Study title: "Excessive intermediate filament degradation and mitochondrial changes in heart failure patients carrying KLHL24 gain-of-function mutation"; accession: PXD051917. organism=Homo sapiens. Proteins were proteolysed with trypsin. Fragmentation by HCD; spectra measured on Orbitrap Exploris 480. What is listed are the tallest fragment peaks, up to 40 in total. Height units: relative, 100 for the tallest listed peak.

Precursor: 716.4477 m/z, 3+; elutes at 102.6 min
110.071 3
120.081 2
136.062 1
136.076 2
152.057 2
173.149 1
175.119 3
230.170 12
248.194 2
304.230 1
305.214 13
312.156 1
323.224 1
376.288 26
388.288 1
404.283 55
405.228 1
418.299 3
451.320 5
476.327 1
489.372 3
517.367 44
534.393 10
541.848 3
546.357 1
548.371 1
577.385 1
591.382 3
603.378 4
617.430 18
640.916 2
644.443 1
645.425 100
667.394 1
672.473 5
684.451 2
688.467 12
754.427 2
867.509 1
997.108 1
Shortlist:
- (tmtpro)-K(tmtpro)LTMVVLSSEK(tmtpro): strong, 90%
Formula: C78[13C]21H174N16[15N]6O26S
Precursor error: -0.2 ppm
Matched intensity: 9%
Bond coverage: 7 of 10
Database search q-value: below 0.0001
From protein: THO complex subunit 2 (THOC2, Q8NI27)
Residues: 312-322
Observed mass: 2146.321 Da
Residues whose order the peaks leave open: K1-T3, S9-E10
Peaks accounted for:
tag ion 305.214
y(1) 451.320
b(5)++ 591.382
b(4)++ 541.848
y(4) 754.427
b(6)++ 640.916
y(5) 867.509
y(3) 667.394
b(3)++ 476.327